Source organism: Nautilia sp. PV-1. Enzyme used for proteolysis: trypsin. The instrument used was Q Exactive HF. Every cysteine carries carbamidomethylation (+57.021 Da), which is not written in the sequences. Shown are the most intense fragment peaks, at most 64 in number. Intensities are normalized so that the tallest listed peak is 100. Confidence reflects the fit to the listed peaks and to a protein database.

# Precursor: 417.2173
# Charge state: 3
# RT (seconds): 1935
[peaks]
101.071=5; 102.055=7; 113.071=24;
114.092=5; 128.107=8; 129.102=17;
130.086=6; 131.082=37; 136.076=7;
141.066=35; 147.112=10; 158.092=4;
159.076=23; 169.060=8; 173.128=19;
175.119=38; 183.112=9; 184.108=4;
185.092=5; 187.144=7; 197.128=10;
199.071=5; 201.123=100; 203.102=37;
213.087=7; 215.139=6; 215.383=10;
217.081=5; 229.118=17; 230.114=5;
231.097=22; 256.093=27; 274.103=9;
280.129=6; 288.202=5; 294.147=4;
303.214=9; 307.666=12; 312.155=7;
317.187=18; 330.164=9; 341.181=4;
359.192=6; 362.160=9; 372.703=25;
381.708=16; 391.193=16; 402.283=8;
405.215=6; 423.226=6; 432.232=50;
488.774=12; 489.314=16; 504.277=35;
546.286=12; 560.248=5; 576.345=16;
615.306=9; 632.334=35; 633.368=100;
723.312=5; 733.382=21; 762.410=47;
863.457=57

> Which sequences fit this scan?
#1 GTDITEGSSVKR - 99%

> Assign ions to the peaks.
175.119 is y1 | 303.214 is y2 | 402.283 is y3 | 489.314 is y4 | 576.345 is y5 | 633.368 is y6 | 317.187 is y6++ | 762.410 is y7 | 381.708 is y7++ | 863.457 is y8 | 432.232 is y8++ | 488.774 is y9++ | 546.286 is y10++ | 159.076 is b2 | 274.103 is b3 | 158.092 is y1-NH3 | 372.703 is y7-H2O++ | 423.226 is y8-H2O++ | 141.066 is b2-H2O | 256.093 is b3-H2O | 131.082 is a2 | 187.144 is internal-IT-CO | 197.128 is internal-IT-H2O | 199.071 is internal-TD-H2O | 201.123 is internal-DI-CO | 203.102 is internal-TE-CO | 213.087 is internal-TE-H2O | 215.139 is internal-IT | 217.081 is internal-TD | 229.118 is internal-DI | 231.097 is internal-TE | 312.155 is internal-TDI-H2O | 330.164 is internal-TDI | 102.055 is immonium E

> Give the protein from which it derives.
ATP synthase subunit alpha (atpA, B9L7Y5, Nautilia profundicola), residues 76 to 87.

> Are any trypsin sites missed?
Cleavage was missed after K11, for a total of 1.

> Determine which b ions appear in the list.
b2 and b3.

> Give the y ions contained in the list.
y1, y2, y3, y4, y5, y6, y7, y8, y9 and y10.